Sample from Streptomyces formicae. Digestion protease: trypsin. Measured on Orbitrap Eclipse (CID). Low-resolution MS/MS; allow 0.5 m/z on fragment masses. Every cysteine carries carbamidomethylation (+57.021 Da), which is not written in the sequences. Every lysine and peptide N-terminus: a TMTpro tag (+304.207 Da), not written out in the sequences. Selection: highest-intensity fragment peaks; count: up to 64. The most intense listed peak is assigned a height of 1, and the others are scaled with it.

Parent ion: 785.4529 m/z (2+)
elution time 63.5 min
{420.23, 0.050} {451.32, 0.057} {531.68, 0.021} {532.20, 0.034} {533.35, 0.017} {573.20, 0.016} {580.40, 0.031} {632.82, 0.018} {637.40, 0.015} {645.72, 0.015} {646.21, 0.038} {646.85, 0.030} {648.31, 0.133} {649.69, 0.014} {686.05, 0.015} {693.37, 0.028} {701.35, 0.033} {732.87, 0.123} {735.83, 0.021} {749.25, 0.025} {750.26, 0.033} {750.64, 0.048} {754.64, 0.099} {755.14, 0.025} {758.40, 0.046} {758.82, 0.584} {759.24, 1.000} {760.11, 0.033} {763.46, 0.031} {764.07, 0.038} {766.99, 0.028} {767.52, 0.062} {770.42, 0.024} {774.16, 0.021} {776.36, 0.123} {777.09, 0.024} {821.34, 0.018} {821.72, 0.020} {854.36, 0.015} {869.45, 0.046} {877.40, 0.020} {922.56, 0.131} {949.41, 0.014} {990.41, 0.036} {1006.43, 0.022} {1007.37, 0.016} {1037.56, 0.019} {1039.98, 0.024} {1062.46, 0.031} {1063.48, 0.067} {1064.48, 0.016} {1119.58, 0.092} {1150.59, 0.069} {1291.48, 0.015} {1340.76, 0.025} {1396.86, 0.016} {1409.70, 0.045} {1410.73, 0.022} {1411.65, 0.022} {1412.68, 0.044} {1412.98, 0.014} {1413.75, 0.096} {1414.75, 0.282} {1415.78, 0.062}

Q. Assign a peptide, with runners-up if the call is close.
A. DLDTGALEK (prob. 99%)

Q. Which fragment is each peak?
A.
  451.32 y1
  580.40 y2
  693.37 y3
  922.56 y6
  1150.59 y8
  420.23 b1
  648.31 b3
  749.25 b4
  877.40 b6
  990.41 b7
  1119.58 b8
  776.36 prec-18^2